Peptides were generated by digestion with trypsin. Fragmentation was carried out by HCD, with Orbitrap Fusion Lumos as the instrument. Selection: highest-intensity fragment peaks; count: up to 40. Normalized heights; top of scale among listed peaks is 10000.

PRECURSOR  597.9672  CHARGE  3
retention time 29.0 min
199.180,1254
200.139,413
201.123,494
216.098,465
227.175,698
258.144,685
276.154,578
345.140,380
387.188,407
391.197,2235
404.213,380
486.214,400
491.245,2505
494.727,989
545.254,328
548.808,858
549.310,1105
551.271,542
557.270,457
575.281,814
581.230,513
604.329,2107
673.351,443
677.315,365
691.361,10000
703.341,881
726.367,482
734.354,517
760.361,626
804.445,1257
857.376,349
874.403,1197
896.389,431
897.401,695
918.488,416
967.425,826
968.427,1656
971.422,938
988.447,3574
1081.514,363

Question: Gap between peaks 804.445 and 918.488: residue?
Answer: The gap comes to 114.043. The residue that fits is asparagine (N), residue mass 114.043.

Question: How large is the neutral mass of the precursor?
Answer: The value is 1790.880 Da, the product of (m/z − 1.00728) and 3.

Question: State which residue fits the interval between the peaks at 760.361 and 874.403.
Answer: The gap amounts to 114.042; the matching residue is asparagine (N) at residue mass 114.043.

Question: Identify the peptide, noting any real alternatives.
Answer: KFDPSQGNNISLSQEK, 0.99

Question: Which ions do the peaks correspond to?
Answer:
276.154,y_2
404.213,y_3
491.245,y_4
604.329,y_5
691.361,y_6
804.445,y_7
918.488,y_8
391.197,b_3
575.281,b_5
703.341,b_6
760.361,b_7
874.403,b_8
988.447,b_9
494.727,b_9++
551.271,b_10++
258.144,y_2-H2O
387.188,y_3-NH3
673.351,y_6-H2O
557.270,b_5-H2O
857.376,b_8-NH3
971.422,b_9-NH3
486.214,b_9-NH3++
201.123,int. IS
216.098,int. SQ
345.140,int. SQE